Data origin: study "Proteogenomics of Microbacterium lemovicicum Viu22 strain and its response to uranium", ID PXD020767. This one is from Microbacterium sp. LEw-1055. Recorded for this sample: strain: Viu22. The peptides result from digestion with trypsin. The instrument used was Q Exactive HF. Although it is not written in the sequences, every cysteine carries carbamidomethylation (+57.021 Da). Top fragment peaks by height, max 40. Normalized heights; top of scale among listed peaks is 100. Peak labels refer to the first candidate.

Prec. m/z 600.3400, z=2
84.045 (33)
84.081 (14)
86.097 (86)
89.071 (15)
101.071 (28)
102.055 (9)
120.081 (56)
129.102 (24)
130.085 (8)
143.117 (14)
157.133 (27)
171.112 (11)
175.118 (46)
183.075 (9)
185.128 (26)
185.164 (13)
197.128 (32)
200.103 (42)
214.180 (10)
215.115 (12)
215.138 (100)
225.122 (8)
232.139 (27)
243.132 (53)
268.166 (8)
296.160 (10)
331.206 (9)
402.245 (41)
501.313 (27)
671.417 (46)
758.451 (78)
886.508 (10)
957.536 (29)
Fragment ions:
imm E-H2O	84.045
imm L/I	86.097
imm Q	101.071
a(1)	102.055
internal GL-CO	143.117
internal LA-CO	157.133
internal GL	171.112
y(1)	175.118
internal LA	185.128
internal AQ	200.103
y(2)-NH3	215.115
a(2)	215.138
b(2)-H2O	225.122
y(2)	232.139
b(2)	243.132
b(3)-H2O	296.160
y(3)	331.206
y(4)	402.245
y(5)	501.313
y(7)	671.417
y(8)	758.451
y(9)	886.508
y(10)	957.536
Possible sequences:
1. ELAQSGLVAVGR (confidence 99%)
Modified residues: none
Theoretical neutral mass: 1198.6670 Da
Explained intensity: 80%
Precursor neutral mass: 1198.665 Da
Stretches of unproven order: E1-L2, G6-L7